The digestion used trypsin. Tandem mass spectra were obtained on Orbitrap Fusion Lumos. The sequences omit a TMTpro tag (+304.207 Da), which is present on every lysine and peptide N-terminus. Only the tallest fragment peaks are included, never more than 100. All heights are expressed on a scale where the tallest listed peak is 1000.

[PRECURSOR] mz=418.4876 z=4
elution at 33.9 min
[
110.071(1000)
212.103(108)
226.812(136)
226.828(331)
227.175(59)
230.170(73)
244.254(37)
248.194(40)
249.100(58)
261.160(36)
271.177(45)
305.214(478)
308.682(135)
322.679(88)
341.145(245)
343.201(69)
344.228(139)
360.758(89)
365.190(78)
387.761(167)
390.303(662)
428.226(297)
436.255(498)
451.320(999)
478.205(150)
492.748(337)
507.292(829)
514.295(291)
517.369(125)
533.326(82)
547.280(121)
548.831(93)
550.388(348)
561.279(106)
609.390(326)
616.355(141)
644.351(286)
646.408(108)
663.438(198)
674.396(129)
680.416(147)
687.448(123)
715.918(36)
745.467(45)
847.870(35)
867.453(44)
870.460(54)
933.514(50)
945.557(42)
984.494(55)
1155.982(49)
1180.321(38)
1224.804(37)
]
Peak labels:
y1: 451.320
y2: 550.388
y3: 687.448
y3^2+: 344.228
y6^2+: 514.295
y6^3+: 343.201
b1: 436.255
b2: 507.292
b3: 644.351
b3^2+: 322.679
b5^2+: 428.226
b6: 984.494
b6^2+: 492.748
b7^2+: 561.279
a3: 616.355
int. PN: 212.103
int. PNE: 341.145
int. HPNE: 478.205
imm H: 110.071
whole tag: 305.214
Best hit: MAHPNEHVK, very high
Mods: only the fixed ones
Elemental formula: C61[13C]14H121N17[15N]4O19S
Monoisotopic mass: 1669.9219 Da
Precursor error: -0.4 ppm
Matched intensity: 64%
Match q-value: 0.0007